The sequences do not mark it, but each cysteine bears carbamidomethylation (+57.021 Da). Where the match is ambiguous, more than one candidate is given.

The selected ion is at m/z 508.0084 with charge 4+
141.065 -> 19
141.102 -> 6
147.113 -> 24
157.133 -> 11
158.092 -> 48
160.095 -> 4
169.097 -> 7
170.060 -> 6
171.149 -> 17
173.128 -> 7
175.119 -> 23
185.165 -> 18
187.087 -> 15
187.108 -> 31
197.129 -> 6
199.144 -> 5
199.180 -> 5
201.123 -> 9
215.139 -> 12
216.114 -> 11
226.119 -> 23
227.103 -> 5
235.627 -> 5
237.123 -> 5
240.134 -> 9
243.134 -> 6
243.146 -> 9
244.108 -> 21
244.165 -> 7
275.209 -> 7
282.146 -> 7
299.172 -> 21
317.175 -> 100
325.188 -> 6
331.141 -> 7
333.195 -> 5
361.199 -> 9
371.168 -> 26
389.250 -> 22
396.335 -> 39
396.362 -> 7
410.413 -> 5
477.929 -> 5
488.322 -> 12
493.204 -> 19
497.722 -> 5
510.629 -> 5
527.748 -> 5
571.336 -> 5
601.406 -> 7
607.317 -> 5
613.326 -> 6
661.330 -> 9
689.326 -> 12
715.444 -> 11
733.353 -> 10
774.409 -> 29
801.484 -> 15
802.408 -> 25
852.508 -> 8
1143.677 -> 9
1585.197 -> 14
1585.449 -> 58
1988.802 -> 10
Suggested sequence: NALSGWLCM(ox)QHNLVNKK - secure, 99%
Modifications: oxidation on M9; Chemical formula: C87H141N27O25S2; Explained intensity: 18%; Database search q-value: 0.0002; Taxon: Schistosoma mansoni; Observed mass: 2028.004 Da; Residues the ladder does not order: N1-L3, S4-Q10
Fragment matches: 147.113: y1, 275.209: y2, 389.250: y3, 488.322: y4, 601.406: y5, 715.444: y6, 852.508: y7, 299.172: b3, 282.146: b3-NH3, 158.092: a2

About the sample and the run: organism=Schistosoma mansoni. Conditions of this sample: material: esophageal fragment; time: adult, 45 days after mouse infection. For digestion, trypsin was used.